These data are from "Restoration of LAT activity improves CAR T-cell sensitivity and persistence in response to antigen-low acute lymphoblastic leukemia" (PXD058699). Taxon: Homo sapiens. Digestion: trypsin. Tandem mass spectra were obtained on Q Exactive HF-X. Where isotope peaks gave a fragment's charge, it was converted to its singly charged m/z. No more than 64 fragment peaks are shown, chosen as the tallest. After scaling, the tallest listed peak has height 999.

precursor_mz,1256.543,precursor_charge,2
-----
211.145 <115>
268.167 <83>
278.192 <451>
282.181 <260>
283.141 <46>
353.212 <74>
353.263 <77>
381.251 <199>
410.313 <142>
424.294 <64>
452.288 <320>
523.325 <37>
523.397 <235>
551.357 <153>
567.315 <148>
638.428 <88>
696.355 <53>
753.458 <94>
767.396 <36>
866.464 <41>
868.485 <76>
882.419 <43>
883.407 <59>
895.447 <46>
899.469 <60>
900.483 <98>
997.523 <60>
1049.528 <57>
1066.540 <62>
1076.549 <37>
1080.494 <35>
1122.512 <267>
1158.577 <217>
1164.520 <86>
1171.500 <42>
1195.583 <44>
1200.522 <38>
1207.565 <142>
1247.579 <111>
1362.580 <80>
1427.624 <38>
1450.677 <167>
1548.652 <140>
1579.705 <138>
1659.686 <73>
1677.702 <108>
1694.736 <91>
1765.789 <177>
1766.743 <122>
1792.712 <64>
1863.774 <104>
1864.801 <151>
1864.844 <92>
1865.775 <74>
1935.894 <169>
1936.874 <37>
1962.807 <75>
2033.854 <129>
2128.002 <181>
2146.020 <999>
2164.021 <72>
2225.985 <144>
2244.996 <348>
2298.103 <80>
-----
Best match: AVPIAVADEGES(+79.97)ES(+79.97)EDDDLK(+4.03)PR(+6.02)
Est. probability: 99%
Modified residues: phosphorylation on S12, phosphorylation on S14, a SILAC label on K20 and a heavy SILAC label on R22; Cleavages seen: 14 of 21; Protein: Ubiquitin carboxyl-terminal hydrolase 20 (USP20, Q9Y2K6); Measured neutral mass: 2511.071 Da
Peak assignments: {"278.192": "y2", "410.313": "y3", "523.397": "y4", "638.428": "y5", "753.458": "y6", "868.485": "y7", "997.523": "y8", "1164.520": "y9", "1171.500": "y20++", "268.167": "b3", "381.251": "b4", "452.288": "b5", "551.357": "b6", "866.464": "b9", "1066.540": "y9-H3PO4", "1195.583": "y10-H3PO4", "1362.580": "y11-H3PO4", "1548.652": "y13-H3PO4", "1677.702": "y14-H3PO4", "1792.712": "y15-H3PO4", "1863.774": "y16-H3PO4", "2033.854": "y18-H3PO4", "1122.512": "y20-H3PO4++", "424.294": "a5", "1207.565": "prec-H3PO4++", "211.145": "int. PI", "282.181": "int. PIA", "567.315": "int. PIAVAD"}